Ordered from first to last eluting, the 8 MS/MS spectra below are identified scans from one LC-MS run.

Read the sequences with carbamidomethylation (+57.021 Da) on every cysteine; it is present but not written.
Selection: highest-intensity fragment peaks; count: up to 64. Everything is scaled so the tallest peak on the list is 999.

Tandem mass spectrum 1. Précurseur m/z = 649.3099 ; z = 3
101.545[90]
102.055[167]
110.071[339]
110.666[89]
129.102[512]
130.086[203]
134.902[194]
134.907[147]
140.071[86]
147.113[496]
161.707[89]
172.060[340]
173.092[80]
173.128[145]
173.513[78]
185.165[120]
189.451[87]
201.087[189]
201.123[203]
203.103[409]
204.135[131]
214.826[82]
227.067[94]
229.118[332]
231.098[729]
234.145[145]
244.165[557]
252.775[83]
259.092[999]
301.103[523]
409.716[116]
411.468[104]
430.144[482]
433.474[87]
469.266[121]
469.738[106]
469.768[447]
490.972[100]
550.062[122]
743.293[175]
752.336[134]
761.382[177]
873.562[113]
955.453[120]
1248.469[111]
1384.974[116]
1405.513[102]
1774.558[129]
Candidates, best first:
1) TEIVPDRDGSDPYQEPK [90%]
PTMs: none | Share of listed intensity explained: 32% | Stretches of unproven order: T1-E2, I3-V4, P5-D11, P12-E15
Labelled peaks:
| m/z | ion |
|---|---|
| 147.113 | y1 |
| 244.165 | y2 |
| 761.382 | y6 |
| 752.336 | y13²⁺ |
| 231.098 | b2 |
| 129.102 | y1-H2O |
| 130.086 | y1-NH3 |
| 203.103 | a2 |
| 102.055 | imm E |

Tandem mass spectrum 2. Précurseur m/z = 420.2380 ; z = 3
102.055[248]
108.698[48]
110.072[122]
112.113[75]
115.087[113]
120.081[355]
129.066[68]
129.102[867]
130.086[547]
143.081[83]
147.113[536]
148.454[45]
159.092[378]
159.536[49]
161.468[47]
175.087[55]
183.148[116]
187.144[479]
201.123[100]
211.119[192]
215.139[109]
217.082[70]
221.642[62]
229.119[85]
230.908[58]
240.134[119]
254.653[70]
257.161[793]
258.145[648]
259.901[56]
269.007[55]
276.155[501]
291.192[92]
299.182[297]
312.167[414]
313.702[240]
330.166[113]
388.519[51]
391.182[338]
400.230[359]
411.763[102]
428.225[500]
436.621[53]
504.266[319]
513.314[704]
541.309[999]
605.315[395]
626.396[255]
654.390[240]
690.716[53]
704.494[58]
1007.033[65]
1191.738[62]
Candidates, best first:
1) AARELLTLDEK [99%]
PTMs: none | Share of listed intensity explained: 69% | Stretches of unproven order: none
Labelled peaks:
| m/z | ion |
|---|---|
| 147.113 | y1 |
| 276.155 | y2 |
| 391.182 | y3 |
| 504.266 | y4 |
| 605.315 | y5 |
| 143.081 | b2 |
| 299.182 | b3 |
| 428.225 | b4 |
| 541.309 | b5 |
| 654.390 | b6 |
| 129.102 | y1-H2O |
| 130.086 | y1-NH3 |
| 258.145 | y2-H2O |
| 115.087 | a2 |
| 400.230 | a4 |
| 513.314 | a5 |
| 626.396 | a6 |
| 187.144 | internal LT-CO |
| 201.123 | internal LD-CO |
| 215.139 | internal LT |
| 229.119 | internal LD |
| 330.166 | internal TLD |
| 102.055 | imm E |

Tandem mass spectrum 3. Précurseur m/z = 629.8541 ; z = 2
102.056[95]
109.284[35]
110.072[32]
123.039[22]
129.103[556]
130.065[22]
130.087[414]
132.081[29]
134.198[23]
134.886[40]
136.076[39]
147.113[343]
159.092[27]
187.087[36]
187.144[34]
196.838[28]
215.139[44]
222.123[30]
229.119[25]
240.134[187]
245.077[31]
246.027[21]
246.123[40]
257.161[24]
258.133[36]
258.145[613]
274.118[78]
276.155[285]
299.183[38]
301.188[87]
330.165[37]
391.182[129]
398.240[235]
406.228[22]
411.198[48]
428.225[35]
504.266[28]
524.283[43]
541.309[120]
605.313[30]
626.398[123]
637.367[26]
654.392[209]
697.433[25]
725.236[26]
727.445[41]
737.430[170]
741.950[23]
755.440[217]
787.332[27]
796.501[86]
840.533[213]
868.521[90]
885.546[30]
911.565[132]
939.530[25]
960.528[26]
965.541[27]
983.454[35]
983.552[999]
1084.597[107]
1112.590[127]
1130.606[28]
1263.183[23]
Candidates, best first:
1) AARELLTLDEK [99%]
PTMs: none | Share of listed intensity explained: 77% | Stretches of unproven order: A1-R3
Labelled peaks:
| m/z | ion |
|---|---|
| 147.113 | y1 |
| 276.155 | y2 |
| 391.182 | y3 |
| 504.266 | y4 |
| 605.313 | y5 |
| 960.528 | y8 |
| 299.183 | b3 |
| 428.225 | b4 |
| 541.309 | b5 |
| 654.392 | b6 |
| 755.440 | b7 |
| 868.521 | b8 |
| 983.552 | b9 |
| 1112.590 | b10 |
| 129.103 | y1-H2O |
| 130.087 | y1-NH3 |
| 258.145 | y2-H2O |
| 411.198 | b4-NH3 |
| 524.283 | b5-NH3 |
| 637.367 | b6-NH3 |
| 737.430 | b7-H2O |
| 965.541 | b9-H2O |
| 626.398 | a6 |
| 727.445 | a7 |
| 840.533 | a8 |
| 1084.597 | a10 |
| 187.144 | internal LT-CO |
| 215.139 | internal LT |
| 229.119 | internal LD |
| 245.077 | internal DE |
| 330.165 | internal TLD |
| 102.056 | imm E |

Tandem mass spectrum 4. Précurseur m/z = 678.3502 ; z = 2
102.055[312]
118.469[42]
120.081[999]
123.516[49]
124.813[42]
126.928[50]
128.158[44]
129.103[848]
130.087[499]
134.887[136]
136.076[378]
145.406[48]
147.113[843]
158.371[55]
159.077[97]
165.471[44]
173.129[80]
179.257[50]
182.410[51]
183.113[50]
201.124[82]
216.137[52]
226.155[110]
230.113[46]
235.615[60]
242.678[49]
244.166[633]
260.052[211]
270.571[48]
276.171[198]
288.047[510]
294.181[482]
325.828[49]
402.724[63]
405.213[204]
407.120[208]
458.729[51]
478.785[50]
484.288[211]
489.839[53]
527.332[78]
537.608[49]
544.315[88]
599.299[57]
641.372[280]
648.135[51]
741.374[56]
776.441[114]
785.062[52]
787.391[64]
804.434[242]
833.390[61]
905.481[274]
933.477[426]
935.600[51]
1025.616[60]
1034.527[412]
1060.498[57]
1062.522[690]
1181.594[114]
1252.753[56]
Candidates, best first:
1) SARVINYEEFK [99%]
PTMs: none | Share of listed intensity explained: 66% | Stretches of unproven order: S1-A2, R3-I5
Labelled peaks:
| m/z | ion |
|---|---|
| 147.113 | y1 |
| 294.181 | y2 |
| 159.077 | b2 |
| 527.332 | b5 |
| 641.372 | b6 |
| 804.434 | b7 |
| 402.724 | b7²⁺ |
| 933.477 | b8 |
| 1062.522 | b9 |
| 129.103 | y1-H2O |
| 130.087 | y1-NH3 |
| 276.171 | y2-H2O |
| 405.213 | y3-H2O |
| 458.729 | b8-NH3²⁺ |
| 776.441 | a7 |
| 905.481 | a8 |
| 1034.527 | a9 |
| 102.055 | imm E |
| 120.081 | imm F |
| 136.076 | imm Y |

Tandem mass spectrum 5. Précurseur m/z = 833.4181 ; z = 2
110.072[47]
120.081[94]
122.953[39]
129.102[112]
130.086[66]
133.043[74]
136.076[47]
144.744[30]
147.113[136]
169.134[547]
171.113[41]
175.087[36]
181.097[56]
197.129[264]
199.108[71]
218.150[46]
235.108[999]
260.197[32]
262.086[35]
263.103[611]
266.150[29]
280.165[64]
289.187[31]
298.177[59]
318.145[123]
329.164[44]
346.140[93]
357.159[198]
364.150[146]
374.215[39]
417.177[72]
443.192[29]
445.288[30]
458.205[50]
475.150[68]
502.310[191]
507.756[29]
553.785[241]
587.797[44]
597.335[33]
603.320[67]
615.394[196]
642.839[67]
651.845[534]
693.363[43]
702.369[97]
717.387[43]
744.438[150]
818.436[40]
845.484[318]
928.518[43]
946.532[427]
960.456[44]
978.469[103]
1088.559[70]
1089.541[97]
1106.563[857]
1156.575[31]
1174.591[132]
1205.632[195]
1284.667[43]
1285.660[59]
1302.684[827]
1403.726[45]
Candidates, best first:
1) DFTPVCTTELGRAAK [99%]
PTMs: only the fixed ones | Share of listed intensity explained: 88% | Stretches of unproven order: D1-F2
Labelled peaks:
| m/z | ion |
|---|---|
| 147.113 | y1 |
| 218.150 | y2 |
| 289.187 | y3 |
| 445.288 | y4 |
| 502.310 | y5 |
| 615.394 | y6 |
| 744.438 | y7 |
| 845.484 | y8 |
| 946.532 | y9 |
| 1106.563 | y10 |
| 553.785 | y10²⁺ |
| 1205.632 | y11 |
| 603.320 | y11²⁺ |
| 1302.684 | y12 |
| 651.845 | y12²⁺ |
| 1403.726 | y13 |
| 702.369 | y13²⁺ |
| 263.103 | b2 |
| 364.150 | b3 |
| 129.102 | y1-H2O |
| 130.086 | y1-NH3 |
| 928.518 | y9-H2O |
| 1088.559 | y10-H2O |
| 1089.541 | y10-NH3 |
| 1284.667 | y12-H2O |
| 1285.660 | y12-NH3 |
| 642.839 | y12-H2O²⁺ |
| 693.363 | y13-H2O²⁺ |
| 346.140 | b3-H2O |
| 443.192 | b4-H2O |
| 235.108 | a2 |
| 169.134 | internal PV-CO |
| 171.113 | internal LG |
| 181.097 | internal TP-H2O |
| 197.129 | internal PV |
| 199.108 | internal TP |
| 262.086 | internal CT |
| 280.165 | internal TPV-H2O |
| 298.177 | internal TPV |
| 357.159 | internal PVC |
| 458.205 | internal TPVC |
| 120.081 | imm F |
| 133.043 | imm C(cam) |

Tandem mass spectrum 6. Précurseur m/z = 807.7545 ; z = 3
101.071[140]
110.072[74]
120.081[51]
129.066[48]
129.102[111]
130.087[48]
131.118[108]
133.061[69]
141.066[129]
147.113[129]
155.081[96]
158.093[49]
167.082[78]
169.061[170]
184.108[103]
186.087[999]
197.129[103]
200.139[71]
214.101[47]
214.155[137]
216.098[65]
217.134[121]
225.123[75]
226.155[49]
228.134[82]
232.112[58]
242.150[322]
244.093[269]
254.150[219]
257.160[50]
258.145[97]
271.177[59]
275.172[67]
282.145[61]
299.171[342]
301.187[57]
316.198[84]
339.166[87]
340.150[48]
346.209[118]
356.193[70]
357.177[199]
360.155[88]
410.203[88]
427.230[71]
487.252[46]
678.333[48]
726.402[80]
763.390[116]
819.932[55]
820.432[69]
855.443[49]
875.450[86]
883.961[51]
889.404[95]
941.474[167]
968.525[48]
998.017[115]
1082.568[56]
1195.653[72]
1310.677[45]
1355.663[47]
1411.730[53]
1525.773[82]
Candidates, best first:
1) ANLQIDQINTDLNLERSHAQK [99%]
PTMs: none | Share of listed intensity explained: 72% | Stretches of unproven order: A1-N2, R16-H18
Labelled peaks:
| m/z | ion |
|---|---|
| 147.113 | y1 |
| 275.172 | y2 |
| 346.209 | y3 |
| 726.402 | y6 |
| 855.443 | y7 |
| 968.525 | y8 |
| 1082.568 | y9 |
| 1195.653 | y10 |
| 1310.677 | y11 |
| 1411.730 | y12 |
| 1525.773 | y13 |
| 763.390 | y13²⁺ |
| 819.932 | y14²⁺ |
| 883.961 | y15²⁺ |
| 941.474 | y16²⁺ |
| 998.017 | y17²⁺ |
| 186.087 | b2 |
| 299.171 | b3 |
| 427.230 | b4 |
| 129.102 | y1-H2O |
| 130.087 | y1-NH3 |
| 257.160 | y2-H2O |
| 258.145 | y2-NH3 |
| 875.450 | y15-NH3²⁺ |
| 169.061 | b2-NH3 |
| 282.145 | b3-NH3 |
| 410.203 | b4-NH3 |
| 158.093 | a2 |
| 271.177 | a3 |
| 200.139 | internal NL-CO |
| 214.155 | internal LQ-CO |
| 216.098 | internal NT |
| 228.134 | internal NL |
| 242.150 | internal LQ |
| 244.093 | internal DQ |
| 356.193 | internal NLQ |
| 357.177 | internal QID |
| 101.071 | imm Q |
| 110.072 | imm H |
| 820.432 | y14²⁺ M+1 |

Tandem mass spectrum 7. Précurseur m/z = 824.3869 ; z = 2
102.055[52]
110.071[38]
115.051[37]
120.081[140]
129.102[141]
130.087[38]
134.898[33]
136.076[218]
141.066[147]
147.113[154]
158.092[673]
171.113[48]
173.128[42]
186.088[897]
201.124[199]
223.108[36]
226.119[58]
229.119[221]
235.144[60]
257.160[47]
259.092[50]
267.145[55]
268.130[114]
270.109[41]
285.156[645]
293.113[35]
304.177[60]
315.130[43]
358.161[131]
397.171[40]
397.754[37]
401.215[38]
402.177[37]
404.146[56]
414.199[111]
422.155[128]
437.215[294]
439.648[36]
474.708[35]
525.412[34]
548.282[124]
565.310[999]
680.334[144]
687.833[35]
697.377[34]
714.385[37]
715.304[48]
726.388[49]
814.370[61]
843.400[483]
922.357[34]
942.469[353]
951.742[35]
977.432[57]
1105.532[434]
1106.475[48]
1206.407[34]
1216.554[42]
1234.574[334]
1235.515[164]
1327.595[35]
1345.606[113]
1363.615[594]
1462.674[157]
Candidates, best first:
1) NAVEEYVYDFRDK [99%]
PTMs: none | Share of listed intensity explained: 83% | Stretches of unproven order: N1-A2, F10-D12
Labelled peaks:
| m/z | ion |
|---|---|
| 147.113 | y1 |
| 565.310 | y4 |
| 680.334 | y5 |
| 843.400 | y6 |
| 942.469 | y7 |
| 1105.532 | y8 |
| 1234.574 | y9 |
| 1363.615 | y10 |
| 1462.674 | y11 |
| 186.088 | b2 |
| 285.156 | b3 |
| 414.199 | b4 |
| 129.102 | y1-H2O |
| 130.087 | y1-NH3 |
| 401.215 | y3-NH3 |
| 548.282 | y4-NH3 |
| 1216.554 | y9-H2O |
| 1345.606 | y10-H2O |
| 267.145 | b3-H2O |
| 268.130 | b3-NH3 |
| 397.171 | b4-NH3 |
| 158.092 | a2 |
| 257.160 | a3 |
| 171.113 | internal AV |
| 201.124 | internal VE-CO |
| 229.119 | internal VE |
| 259.092 | internal EE |
| 293.113 | internal EY |
| 304.177 | internal FR |
| 358.161 | internal VEE |
| 404.146 | internal EEY-H2O |
| 422.155 | internal EEY |
| 102.055 | imm E |
| 120.081 | imm F |
| 136.076 | imm Y |

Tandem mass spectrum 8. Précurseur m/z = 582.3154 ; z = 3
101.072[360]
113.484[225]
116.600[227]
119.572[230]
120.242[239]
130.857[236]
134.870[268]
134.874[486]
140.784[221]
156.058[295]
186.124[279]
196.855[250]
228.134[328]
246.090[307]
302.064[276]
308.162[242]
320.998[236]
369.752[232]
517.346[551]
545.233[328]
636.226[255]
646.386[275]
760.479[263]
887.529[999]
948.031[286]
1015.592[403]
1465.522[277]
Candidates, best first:
1) EELNMIQGALELRTK [90%]
PTMs: none | Share of listed intensity explained: 30% | Stretches of unproven order: E1-I6, G8-L10, L12-K15
Labelled peaks:
| m/z | ion |
|---|---|
| 517.346 | y4 |
| 646.386 | y5 |
| 887.529 | y8 |
| 1015.592 | y9 |
| 101.072 | imm Q |

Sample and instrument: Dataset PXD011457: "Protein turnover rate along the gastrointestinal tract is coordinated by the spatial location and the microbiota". Source species: Mus musculus. The study measures protein turnover and expression of intestinal epithelial cell proteins in mice by in vivo stable isotope labelling over time. Five intestinal segments are compared, and germ-free mice are compared with conventionally raised mice. Digested with trypsin. Ions fragmented via HCD.